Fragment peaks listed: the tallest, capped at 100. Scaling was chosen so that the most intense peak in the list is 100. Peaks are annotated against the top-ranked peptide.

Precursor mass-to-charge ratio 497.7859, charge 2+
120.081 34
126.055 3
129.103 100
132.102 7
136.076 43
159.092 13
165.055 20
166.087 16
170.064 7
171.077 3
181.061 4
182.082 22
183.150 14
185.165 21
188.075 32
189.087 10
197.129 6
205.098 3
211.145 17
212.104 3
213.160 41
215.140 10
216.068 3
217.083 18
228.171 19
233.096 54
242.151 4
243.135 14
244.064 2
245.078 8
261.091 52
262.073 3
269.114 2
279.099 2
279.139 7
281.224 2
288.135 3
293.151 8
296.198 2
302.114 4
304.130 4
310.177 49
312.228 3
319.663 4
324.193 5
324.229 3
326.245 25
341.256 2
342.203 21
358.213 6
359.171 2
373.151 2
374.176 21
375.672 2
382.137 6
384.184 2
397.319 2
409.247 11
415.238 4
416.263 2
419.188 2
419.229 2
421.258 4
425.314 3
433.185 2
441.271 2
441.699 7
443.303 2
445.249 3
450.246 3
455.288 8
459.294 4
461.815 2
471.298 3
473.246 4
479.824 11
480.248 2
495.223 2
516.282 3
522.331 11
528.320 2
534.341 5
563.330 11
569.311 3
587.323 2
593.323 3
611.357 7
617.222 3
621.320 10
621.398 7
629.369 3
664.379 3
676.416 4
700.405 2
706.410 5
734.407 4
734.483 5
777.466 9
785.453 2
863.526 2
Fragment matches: 136.076 [imm Y], 182.082 [y1], 233.096 [a2], 261.091 [b2], 293.151 [y2-NH3], 310.177 [y2], 312.228 [int VLV], 324.193 [int ELV-H2O], 326.245 [int LVL], 341.256 [int LVK], 342.203 [int ELV], 374.176 [b3], 409.247 [y3], 425.314 [int LVLV], 445.249 [a4], 455.288 [int ELVL], 473.246 [b4], 522.331 [y4], 621.398 [y5], 734.483 [y6], 863.526 [y7]
Top hit: MELVLVKY
Probability: 99%
Matched intensity: 36%
Protein's organism: Homo sapiens
Measured neutral mass: 993.557 Da
Another precursor seems to contribute: IPIFGTANY/2 at m/z 498.26, with 211.145 [b2], 324.229 [b3], 471.298 [b4], 528.320 [b5], 629.369 [b6], 700.405 [b7]

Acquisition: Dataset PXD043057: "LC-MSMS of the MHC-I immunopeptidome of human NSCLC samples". The origin of the sample is Homo sapiens. These peptides were analyzed without prior protease digestion. The measurements were made on orbitrap.